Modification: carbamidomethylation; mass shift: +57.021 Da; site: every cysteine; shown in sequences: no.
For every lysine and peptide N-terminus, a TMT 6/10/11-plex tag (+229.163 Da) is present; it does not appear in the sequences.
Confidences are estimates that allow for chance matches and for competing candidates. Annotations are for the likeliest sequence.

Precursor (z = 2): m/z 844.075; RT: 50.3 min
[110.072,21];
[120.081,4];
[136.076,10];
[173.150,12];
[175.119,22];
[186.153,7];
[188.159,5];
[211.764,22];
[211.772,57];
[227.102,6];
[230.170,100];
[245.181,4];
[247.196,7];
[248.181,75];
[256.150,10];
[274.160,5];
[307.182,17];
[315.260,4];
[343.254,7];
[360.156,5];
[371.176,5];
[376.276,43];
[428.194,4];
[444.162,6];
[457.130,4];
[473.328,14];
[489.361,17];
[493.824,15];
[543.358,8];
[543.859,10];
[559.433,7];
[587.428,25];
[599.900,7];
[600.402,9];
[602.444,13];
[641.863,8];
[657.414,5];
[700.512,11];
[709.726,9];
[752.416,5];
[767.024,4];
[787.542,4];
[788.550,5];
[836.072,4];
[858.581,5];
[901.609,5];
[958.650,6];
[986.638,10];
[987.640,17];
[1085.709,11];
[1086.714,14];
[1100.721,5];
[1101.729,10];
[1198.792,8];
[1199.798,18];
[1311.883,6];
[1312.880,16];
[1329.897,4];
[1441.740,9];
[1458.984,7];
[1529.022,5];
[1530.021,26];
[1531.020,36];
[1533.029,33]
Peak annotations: 230.170 [cleaved tag] | 376.276 [y1] | 587.428 [b1] | 489.361 [y2] | 987.640 [y7] | 493.824 [b5 2+] | 1086.714 [b6 isotope] | 602.444 [y3] | 700.512 [b2] | 1085.709 [b6] | 986.638 [b5] | 543.859 [b6 2+ isotope] | 600.402 [b7 2+ isotope] | 1198.792 [b7] | 543.358 [b6 2+] | 559.433 [a1] | 599.900 [b7 2+] | 1311.883 [b8] | 958.650 [a5] | 1100.721 [y8] | 858.581 [b4] | 787.542 [b3]
Candidate peptides:
1. KLSAQVLLK (0.99)
Formula: C70[13C]12H146N15[15N]3O18; Theoretical neutral mass: 1686.1376 Da; Bond coverage: 8 of 8; Neutral mass: 1686.135 Da; Stretches of unproven order: none

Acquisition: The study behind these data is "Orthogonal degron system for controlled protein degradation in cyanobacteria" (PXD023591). The sample originates from Synechococcus elongatus PCC 7942 = FACHB-805. Experimental condition: strain: PCC 7942; method: TMT labelling, nanoLC-MS/MS Q Exactive HF-X, HCD DDA; mixed conditions: uninduced, 2 h induced, 4 h induced degron system (3 replicates each). Proteolysis was carried out with trypsin.